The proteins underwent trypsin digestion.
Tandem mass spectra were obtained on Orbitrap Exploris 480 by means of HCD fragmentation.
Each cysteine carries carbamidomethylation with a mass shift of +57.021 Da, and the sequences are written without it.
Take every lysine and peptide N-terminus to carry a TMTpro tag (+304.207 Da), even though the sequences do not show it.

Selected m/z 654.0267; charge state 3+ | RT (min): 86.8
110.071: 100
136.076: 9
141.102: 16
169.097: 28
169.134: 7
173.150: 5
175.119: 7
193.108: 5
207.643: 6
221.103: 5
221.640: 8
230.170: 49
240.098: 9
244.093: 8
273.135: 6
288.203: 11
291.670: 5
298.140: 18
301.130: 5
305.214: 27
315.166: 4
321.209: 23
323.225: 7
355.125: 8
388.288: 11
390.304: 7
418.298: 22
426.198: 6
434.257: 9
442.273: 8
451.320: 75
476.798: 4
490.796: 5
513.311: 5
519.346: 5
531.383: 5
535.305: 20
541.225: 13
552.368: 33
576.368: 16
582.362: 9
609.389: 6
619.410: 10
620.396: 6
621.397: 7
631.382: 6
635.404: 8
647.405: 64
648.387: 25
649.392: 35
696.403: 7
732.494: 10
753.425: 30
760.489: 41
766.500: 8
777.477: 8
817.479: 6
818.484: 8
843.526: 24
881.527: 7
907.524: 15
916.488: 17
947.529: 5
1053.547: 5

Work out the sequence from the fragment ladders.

From precursor m/z 654.0267 and charge 3+, the neutral mass comes to 1959.058 Da.

For the y series, read from the C-terminus and start from water plus a proton (19.018):
y1 451.320: +432.302 = K(+304.21)
y2 582.362: +131.042 = M
y3 696.403: +114.041 = N
y4 753.425: +57.022 = G
y5 916.488: +163.063 = Y
y6 1053.547: +137.059 = H
From the end of the y ladder to the whole peptide (MH+): 906.52 = a gap (residues unknown)

b series, reading in from the N-terminus, initial value a proton (1.007):
b1 418.298: +417.291 = L/I with the terminal +304.21
b2 519.346: +101.048 = T
b3 576.368: +57.022 = G
b4 647.405: +71.037 = A
b5 760.489: +113.084 = L/I
b6 907.524: +147.035 = M(+15.99)

Record: peptide LTGAIM(ox)HYGNMK, matched; mass 1959.057 Da, calculated. Caveat: nothing in these steps tells L from I.

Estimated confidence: confident, 99%
Assignments:
H immonium	110.071
y1	451.320
b4	647.405
b5	760.489
y4	753.425
whole tag	305.214
b6-64	843.526
b1	418.298
y5	916.488
b3	576.368
b6	907.524
a5	732.494
a4	619.410
y2	582.362
Y immonium	136.076
a1	390.304
y3	696.403
int. HY-28	273.135
y6	1053.547
int. HY	301.130
b2	519.346